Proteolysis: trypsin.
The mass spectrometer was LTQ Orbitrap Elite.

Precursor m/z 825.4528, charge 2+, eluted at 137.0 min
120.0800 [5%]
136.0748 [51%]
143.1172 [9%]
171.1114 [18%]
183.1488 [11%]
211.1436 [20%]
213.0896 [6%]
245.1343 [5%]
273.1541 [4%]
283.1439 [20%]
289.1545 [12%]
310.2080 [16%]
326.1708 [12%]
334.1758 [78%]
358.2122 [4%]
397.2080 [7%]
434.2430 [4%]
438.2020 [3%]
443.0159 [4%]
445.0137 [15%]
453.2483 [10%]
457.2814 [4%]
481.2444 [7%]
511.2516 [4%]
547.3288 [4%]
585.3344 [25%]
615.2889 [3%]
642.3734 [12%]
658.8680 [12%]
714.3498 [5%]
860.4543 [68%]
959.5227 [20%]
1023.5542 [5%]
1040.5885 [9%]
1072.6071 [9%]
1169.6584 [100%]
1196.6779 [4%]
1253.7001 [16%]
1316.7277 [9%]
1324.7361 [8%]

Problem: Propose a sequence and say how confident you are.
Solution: AVYFPIVPSEIGMVK - near certain

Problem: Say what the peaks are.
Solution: 434.24: y4, 547.33: y5, 860.45: y8, 959.52: y9, 1072.61: y10, 1169.66: y11, 585.33: y11^2+, 1316.73: y12, 658.87: y12^2+, 171.11: b2, 334.18: b3, 481.24: b4, 143.12: a2, 453.25: a4, 183.15: PI-CO internal, 211.14: PI internal, 358.21: FPI internal, 457.28: FPIV internal, 120.08: F immonium, 136.07: Y immonium

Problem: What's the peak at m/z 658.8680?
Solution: The peak at m/z 658.8680 is assigned to y12^2+, which represents the last 12 residues (FPIVPSEIGMVK), charge 2+.

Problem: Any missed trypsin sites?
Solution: The peptide contains none.